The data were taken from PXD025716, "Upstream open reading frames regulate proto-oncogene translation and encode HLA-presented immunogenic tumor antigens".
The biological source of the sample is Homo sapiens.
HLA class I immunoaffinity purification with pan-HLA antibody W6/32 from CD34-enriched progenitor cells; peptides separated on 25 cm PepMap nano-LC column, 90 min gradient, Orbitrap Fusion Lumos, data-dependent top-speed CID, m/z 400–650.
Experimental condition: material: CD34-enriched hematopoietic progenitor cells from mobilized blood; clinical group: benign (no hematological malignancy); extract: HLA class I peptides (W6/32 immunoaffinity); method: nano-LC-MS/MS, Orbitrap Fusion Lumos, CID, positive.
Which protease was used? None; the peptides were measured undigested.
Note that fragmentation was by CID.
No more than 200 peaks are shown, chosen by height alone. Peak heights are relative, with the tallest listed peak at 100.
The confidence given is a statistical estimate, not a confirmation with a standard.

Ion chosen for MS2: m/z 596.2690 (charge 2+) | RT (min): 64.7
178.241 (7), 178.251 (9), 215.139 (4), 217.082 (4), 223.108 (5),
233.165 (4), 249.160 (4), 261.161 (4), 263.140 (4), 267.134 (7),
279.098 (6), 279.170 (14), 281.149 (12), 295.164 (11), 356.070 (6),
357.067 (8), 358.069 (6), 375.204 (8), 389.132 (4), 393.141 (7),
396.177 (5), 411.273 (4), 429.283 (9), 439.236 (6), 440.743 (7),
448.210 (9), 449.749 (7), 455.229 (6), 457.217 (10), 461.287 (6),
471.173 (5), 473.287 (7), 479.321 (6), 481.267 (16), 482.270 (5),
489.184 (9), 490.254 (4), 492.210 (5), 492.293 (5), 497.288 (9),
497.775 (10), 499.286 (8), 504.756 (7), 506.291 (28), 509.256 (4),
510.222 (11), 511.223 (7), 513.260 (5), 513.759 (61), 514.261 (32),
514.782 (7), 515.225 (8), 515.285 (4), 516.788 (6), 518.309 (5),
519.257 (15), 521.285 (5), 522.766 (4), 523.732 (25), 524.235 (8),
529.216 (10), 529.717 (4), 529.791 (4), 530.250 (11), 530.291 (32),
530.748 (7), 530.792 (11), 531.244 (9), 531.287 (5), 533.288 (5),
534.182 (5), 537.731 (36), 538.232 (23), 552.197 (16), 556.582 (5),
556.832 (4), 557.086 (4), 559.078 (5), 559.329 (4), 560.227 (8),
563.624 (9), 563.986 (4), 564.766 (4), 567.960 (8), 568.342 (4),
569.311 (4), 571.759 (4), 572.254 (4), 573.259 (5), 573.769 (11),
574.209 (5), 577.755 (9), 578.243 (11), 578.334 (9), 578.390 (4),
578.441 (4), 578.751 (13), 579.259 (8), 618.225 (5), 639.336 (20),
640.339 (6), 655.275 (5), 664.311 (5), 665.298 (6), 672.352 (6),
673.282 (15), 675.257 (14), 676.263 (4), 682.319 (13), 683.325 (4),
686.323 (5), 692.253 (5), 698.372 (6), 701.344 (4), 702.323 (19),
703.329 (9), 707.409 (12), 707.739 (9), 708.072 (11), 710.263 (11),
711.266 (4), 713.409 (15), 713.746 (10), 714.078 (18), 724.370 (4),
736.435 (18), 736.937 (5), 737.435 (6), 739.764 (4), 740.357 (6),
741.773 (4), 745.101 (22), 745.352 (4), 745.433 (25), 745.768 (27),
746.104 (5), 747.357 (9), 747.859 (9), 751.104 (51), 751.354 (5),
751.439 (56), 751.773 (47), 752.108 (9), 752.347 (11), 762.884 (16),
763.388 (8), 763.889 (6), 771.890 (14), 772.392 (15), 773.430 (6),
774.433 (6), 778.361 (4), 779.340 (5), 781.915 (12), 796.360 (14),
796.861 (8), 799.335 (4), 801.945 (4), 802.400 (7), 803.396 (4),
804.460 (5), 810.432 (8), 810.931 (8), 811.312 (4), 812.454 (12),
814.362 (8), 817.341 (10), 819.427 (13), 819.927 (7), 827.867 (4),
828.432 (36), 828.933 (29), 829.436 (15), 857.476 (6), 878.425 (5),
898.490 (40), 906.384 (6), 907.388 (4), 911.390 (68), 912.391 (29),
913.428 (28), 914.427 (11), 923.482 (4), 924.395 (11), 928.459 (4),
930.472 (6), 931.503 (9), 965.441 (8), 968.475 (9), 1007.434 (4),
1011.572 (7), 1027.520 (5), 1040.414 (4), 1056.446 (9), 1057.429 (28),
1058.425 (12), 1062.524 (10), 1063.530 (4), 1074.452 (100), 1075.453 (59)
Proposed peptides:
1. FLNGSYNDYV - 0.99
Modifications: none | Elemental formula: C55H74N12O18 | Explained intensity: 21% | Backbone bonds with an ion: 7 of 9 | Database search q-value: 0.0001 | Protein match: YTH domain-containing protein 1 (YTHDC1, Q96MU7)
Matched peaks: 1074.452 = b9 | 911.390 = b8 | 1075.453 = b9 isotope | 912.391 = b8 isotope | 1057.429 = b9-NH3 | 519.257 = b5 | 673.282 = y5 | 796.360 = b7 | 682.319 = b6 | 281.149 = y2 | 1058.425 = b9-NH3 isotope | 510.222 = y4 | 817.341 = y7 | 1056.446 = b9-H2O | 375.204 = b3 | 511.223 = y4 isotope | 665.298 = b6-NH3 | 655.275 = y5-H2O | 396.177 = y3 | 779.340 = b7-NH3 | 664.311 = b6-H2O | 492.210 = y4-H2O | 233.165 = a2 | 799.335 = y7-H2O | 683.325 = b6 isotope | 263.140 = y2-H2O | 261.161 = b2 | 778.361 = b7-H2O